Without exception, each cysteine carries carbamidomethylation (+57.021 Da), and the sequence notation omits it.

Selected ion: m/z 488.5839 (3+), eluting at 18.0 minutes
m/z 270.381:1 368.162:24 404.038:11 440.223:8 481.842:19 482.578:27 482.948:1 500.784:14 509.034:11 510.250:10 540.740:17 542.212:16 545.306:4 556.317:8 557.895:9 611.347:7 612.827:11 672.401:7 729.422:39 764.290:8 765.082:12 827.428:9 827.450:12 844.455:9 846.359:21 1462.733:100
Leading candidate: [Gln->pyro-Glu]-QQHSRDGALELAR
Confidence: 90%
Formula: C60H98N22O21; Calculated monoisotopic mass: 1462.7277 Da; Bond coverage: 5 of 12; Protein: Complement C3 (C3, Q2UVX4); Organism: Bos taurus; Precursor neutral mass: 1462.730 Da; Order taken from the database: Q1-Q2, H3-S4, A8-R13
Peak identities: b6 2+ 368.16; p-H2O 3+ 482.58; y9 2+ 500.78; y11 2+ 612.83; y6 672.40; y7 729.42; y8-NH3 827.43; y8 844.46; b8-NH3 846.36

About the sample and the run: Peptides were produced with trypsin as the protease. Acquisition was done on Q Exactive.